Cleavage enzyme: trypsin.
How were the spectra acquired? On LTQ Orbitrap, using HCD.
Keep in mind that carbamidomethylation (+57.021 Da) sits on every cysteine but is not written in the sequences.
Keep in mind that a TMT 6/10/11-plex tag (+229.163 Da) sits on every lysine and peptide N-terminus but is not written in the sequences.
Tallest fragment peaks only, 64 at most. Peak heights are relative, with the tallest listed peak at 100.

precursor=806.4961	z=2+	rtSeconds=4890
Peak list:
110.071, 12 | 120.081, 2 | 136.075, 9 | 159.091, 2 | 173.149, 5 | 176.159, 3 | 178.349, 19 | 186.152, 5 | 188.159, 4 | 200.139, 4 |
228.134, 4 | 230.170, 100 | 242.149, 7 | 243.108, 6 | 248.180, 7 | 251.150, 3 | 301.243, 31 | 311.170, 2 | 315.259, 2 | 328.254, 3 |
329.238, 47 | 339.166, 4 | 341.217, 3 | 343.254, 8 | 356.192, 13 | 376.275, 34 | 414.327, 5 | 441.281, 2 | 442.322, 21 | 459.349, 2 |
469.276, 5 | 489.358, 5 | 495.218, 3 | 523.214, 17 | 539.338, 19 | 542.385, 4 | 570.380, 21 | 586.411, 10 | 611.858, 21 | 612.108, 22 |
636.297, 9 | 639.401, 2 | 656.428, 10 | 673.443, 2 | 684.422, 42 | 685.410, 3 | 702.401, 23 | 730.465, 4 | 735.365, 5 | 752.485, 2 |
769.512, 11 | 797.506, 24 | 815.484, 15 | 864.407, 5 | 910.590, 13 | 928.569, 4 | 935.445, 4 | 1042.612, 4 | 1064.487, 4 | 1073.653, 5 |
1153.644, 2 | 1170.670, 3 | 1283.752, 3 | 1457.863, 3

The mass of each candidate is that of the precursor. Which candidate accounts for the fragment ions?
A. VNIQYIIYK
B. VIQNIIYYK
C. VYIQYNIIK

Choose B, VIQNIIYYK. Matched b and y ions stand at 7 for A, 15 for B and 4 for C.

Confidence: 0.99
Ion assignments: cleaved tag at 230.170; b1 at 329.238; b4 at 684.422; y1 at 376.275; a1 at 301.243; b5 at 797.506; y3 at 702.401; b2 at 442.322; b3 at 570.380; y2 at 539.338; y4 at 815.484; int IQN at 356.192; b6 at 910.590; a5 at 769.512; a4 at 656.428; imm(Y) at 136.075; int IQ at 242.149; int QN at 243.108; a2 at 414.327; int IQNI at 469.276; b7 at 1073.653; a3 at 542.385; y6 at 1042.612; y5 at 928.569; int NI-28 at 200.139; int NI at 228.134; y7 at 1170.670; y8 at 1283.752; int NII at 341.217; y7-17 at 1153.644